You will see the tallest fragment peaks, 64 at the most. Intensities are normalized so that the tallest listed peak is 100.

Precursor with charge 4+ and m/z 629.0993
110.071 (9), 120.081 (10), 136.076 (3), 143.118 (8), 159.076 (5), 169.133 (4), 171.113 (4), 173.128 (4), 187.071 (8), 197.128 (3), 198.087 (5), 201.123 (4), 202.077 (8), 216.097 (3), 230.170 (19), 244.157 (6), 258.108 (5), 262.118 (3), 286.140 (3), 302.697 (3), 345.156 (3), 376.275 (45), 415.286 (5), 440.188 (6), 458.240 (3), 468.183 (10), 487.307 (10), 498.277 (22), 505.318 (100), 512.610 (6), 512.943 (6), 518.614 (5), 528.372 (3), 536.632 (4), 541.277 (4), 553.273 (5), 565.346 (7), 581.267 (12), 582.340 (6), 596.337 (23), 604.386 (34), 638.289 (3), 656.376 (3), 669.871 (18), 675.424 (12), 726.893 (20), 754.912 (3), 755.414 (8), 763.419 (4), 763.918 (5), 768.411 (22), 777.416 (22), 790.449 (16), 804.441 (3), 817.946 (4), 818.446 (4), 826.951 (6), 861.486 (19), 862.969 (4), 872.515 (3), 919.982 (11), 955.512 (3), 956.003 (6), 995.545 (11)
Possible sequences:
1. GGSEHLGK[+229.1629]PVFNTVADAVEK[+229.1629], 0.99
Modifications: a TMT 6/10/11-plex tag on K8 and a TMT 6/10/11-plex tag on K20
Formula: C106[13C]8H183N27[15N]2O34
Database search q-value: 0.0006
Neutral mass: 2512.368 Da
Stretches of unproven order: G1-H5, P9-V10
Peak labels:
110.071 9 Imm-H
120.081 10 Imm-F
136.076 3 unassigned
143.118 8 internal LG-CO
159.076 5 internal AD-CO
169.133 4 internal PV-CO
171.113 4 internal LG
173.128 4 internal TV-CO
187.071 8 internal AD
197.128 3 internal PV
198.087 5 internal NT-H2O
201.123 4 internal TV
202.077 8 unassigned
216.097 3 internal NT
230.170 19 whole tag
244.157 6 y2-H2O++
258.108 5 internal ADA
262.118 3 internal FN
286.140 3 internal VAD
302.697 3 y3++
345.156 3 unassigned
376.275 45 y1+
415.286 5 internal GK[+229.1629]
440.188 6 a5+
458.240 3 internal PVFN
468.183 10 b5+
487.307 10 y2-H2O+
498.277 22 b8++
505.318 100 y2+
512.610 6 unassigned
512.943 6 unassigned
518.614 5 b13+++
528.372 3 internal LGK[+229.1629]
536.632 4 unassigned
541.277 4 unassigned
553.273 5 a6+
565.346 7 unassigned
581.267 12 b6+
582.340 6 unassigned
596.337 23 b10++
604.386 34 y3+
638.289 3 b7+
656.376 3 unassigned
669.871 18 b11++
675.424 12 y4+
726.893 20 b12++
754.912 3 unassigned
755.414 8 unassigned
763.419 4 unassigned
763.918 5 unassigned
768.411 22 b13-H2O++
777.416 22 b13++
790.449 16 y5+
804.441 3 unassigned
817.946 4 b14-H2O++
818.446 4 b14-H2O++ isotope
826.951 6 b14++
861.486 19 y6+
862.969 4 unassigned
872.515 3 unassigned
919.982 11 b16++
955.512 3 unassigned
956.003 6 unassigned
995.545 11 b8+

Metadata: The sample was prepared from Chryseobacterium sp. P567. The sample: strain: WX1; material: cells; time: 24 h; medium: doxycycline degradation medium. The proteins underwent trypsin digestion. For these measurements the instrument was Orbitrap Exploris 480 and fragmentation was done by HCD.